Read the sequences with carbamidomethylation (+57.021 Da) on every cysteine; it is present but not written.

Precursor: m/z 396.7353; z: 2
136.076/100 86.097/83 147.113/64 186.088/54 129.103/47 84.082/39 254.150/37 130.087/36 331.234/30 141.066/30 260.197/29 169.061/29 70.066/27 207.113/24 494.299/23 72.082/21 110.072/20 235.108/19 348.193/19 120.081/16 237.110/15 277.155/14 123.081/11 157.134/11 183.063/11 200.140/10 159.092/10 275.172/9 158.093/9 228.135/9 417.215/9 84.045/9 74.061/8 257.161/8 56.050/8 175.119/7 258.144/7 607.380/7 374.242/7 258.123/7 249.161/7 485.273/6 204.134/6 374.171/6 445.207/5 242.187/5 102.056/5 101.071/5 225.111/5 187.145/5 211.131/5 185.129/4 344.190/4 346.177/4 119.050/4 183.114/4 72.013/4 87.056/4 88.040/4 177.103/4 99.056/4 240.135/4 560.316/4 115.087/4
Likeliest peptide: ANIYALK (near certain)
Molecular formula: C37H61N9O10
Monoisotopic mass: 791.4541 Da
Share of listed intensity explained: 65%
From protein: S-methyl-5'-thioadenosine phosphorylase (mtnP, A0A0K2GHH8)
Residues: 76-82
Fragment assignments:
| m/z | ion |
|---|---|
| 84.082 | immonium K-NH3 |
| 86.097 | immonium L/I |
| 87.056 | immonium N |
| 129.103 | y1-H2O |
| 130.087 | y1-NH3 |
| 136.076 | immonium Y |
| 147.113 | y1 |
| 157.134 | int. AL-CO |
| 158.093 | a2 |
| 169.061 | b2-NH3 |
| 185.129 | int. AL |
| 186.088 | b2 |
| 200.140 | int. NI-CO |
| 207.113 | int. YA-CO |
| 228.135 | int. NI |
| 235.108 | int. YA |
| 242.187 | y2-H2O |
| 249.161 | int. IY-CO |
| 260.197 | y2 |
| 277.155 | int. IY |
| 331.234 | y3 |
| 348.193 | int. IYA |
| 445.207 | b4-NH3 |
| 494.299 | y4 |
| 607.380 | y5 |

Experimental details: Derived from Nitrospira moscoviensis. The sample: strain: M-1; genome: NZ_CP011801.1; material: cells; medium: NOB mineral salts medium with nitrite; setting: membrane bioreactor, steady state; extract: membrane protein fraction (DDM solubilised). Enzyme used for proteolysis: trypsin. Acquisition was done on Q Exactive.